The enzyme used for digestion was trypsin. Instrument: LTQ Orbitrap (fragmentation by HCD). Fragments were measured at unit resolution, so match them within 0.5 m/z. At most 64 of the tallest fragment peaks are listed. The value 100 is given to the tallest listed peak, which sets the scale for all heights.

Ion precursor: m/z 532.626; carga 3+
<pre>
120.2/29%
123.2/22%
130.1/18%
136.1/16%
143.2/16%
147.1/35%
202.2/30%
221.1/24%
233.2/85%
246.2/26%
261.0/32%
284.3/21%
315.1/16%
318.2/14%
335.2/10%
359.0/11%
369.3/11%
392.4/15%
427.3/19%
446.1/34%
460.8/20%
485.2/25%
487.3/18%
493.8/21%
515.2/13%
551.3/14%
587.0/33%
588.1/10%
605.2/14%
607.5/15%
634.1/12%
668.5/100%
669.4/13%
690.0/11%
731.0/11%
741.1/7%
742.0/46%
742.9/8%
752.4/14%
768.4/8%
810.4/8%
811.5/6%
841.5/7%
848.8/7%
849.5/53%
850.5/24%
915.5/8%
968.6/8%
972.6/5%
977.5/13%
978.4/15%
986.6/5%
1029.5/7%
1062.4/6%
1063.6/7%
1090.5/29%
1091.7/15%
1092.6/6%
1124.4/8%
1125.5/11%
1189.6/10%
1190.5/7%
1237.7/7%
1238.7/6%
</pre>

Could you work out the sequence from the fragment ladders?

The precursor at m/z 532.626 with charge 3+ has a neutral mass of 1594.856 Da.

The y ions, taken from the C-terminus, build up from water plus a proton (19.018):
y1 147.1: +128.1 = K/Q
y2 246.2: +99.1 = V
y 605.2: +359.0 = a stretch that the mass alone does not identify
y 752.4: +147.2 = F
y 849.5: +97.1 = P
y 986.6: +137.1 = H
From the end of the y ladder to the whole peptide (MH+): 609.3 = a stretch that the mass alone does not identify

b-ion ladder, read starting at the N-terminus, from a single proton (1.007):
b2 261.0: +260.0 = tentatively E + M, or F + L/I, or L/I + M(+15.99), or P + Y, order unknown
b 1090.5: +829.5 = a stretch that the mass alone does not identify
b 1237.7: +147.2 = F
Beyond the last b ion, up to the whole peptide (MH+, less water): 340.2 = a stretch that the mass alone does not identify

From b 261.0, y 986.6 and the neutral mass: 349.3 = tentatively W + Y, order unknown
From b 1090.5, y 605.2 and the neutral mass: 98.8 = V
From b 1237.7, y 246.2 and the neutral mass: 113.0 = L/I

So far the sequence reads [260.0][349.3]HPFVFLV(K/Q), with masses in place of the unread parts. L = Leu or Ile.

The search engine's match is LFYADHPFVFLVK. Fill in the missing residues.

- LF: calculated 260.152, observed 260.0
- YAD: calculated 349.127, observed 349.3
The peptide's calculated mass is 1594.855 Da.

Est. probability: 99%
Interpreted peaks: y1-NH3 (130.1), imm(Y) (136.1), y1 (147.1), a2 (233.2), y2 (246.2), b2 (261.0), y11+++ (446.1), b8-H2O++ (487.3), y8++ (493.8), y9++ (551.3), y10++ (587.0), y5 (605.2), y11++ (668.5), y12++ (742.0), y6 (752.4), y7 (849.5), y7 isotope (850.5), y8 (986.6), b9 (1090.5), b9 isotope (1091.7), b10 (1237.7), b10 isotope (1238.7)